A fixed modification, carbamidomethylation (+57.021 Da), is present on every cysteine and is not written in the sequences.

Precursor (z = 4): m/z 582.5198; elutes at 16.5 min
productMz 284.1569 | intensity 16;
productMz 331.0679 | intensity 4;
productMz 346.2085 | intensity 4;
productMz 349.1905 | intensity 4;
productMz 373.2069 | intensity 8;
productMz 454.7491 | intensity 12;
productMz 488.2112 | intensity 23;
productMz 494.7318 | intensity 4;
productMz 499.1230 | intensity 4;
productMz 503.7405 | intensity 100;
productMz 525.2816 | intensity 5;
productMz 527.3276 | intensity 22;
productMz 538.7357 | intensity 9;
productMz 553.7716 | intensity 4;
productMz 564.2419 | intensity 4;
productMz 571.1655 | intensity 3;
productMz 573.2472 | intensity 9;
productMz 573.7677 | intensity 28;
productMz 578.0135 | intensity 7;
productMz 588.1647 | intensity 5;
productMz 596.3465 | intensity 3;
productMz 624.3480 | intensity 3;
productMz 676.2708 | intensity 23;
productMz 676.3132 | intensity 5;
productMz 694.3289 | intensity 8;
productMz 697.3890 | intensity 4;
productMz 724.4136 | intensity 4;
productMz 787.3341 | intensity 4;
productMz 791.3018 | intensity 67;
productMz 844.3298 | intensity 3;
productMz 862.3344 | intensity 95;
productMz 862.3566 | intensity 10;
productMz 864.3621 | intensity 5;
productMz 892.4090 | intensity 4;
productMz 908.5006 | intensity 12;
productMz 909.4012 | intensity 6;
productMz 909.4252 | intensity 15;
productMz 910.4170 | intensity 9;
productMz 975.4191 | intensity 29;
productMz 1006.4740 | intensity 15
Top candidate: no reliable match

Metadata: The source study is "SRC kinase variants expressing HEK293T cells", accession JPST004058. Origin (species): Homo sapiens. Sample conditions: strain: HEK293T; material: cell lysate; extract: TiO2 phosphopeptide enrichment. The protease here was trypsin.